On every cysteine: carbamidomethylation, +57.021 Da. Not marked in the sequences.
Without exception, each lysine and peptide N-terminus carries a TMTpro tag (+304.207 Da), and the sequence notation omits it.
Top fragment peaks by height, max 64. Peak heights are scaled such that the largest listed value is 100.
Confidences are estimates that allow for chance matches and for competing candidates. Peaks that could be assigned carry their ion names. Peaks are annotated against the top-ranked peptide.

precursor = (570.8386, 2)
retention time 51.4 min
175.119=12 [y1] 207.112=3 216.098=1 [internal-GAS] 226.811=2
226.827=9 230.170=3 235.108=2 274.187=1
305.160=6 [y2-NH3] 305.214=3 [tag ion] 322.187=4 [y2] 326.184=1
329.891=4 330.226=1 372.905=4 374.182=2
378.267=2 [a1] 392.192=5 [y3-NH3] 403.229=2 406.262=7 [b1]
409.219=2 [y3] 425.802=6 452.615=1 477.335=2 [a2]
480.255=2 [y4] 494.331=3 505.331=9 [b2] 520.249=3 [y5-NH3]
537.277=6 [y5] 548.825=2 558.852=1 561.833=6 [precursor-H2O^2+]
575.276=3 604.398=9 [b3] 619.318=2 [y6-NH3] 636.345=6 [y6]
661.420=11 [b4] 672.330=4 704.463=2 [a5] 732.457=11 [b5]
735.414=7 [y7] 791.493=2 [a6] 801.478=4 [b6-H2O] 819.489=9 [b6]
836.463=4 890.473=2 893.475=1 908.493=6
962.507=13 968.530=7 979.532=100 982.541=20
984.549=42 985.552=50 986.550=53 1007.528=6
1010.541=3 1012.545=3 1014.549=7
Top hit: TVVGASFR
Certainty: almost certain, 99%
PTMs: only the fixed ones | Molecular formula: C45[13C]7H86N12[15N]2O14 | Share of listed intensity explained: 26% | Cleavages seen: 7 of 7 | Source protein: Outer membrane protein beta-barrel domain-containing protein (Bd3340, Q6MI35) | Protein's organism: Bdellovibrio bacteriovorus | Order not shown by the fragments: none

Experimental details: Sample from Bdellovibrio bacteriovorus HD100. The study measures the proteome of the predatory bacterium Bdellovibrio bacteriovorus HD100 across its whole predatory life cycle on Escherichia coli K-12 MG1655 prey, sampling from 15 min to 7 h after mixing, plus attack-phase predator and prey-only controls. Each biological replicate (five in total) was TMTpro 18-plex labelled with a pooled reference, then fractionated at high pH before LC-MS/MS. Recorded for this sample: strain: HD100 and K-12 MG1655; material: cell pellet; genotype: wild type; medium: Ca/HEPES buffer. The proteins underwent trypsin digestion. The measurements were made on Orbitrap Fusion Lumos.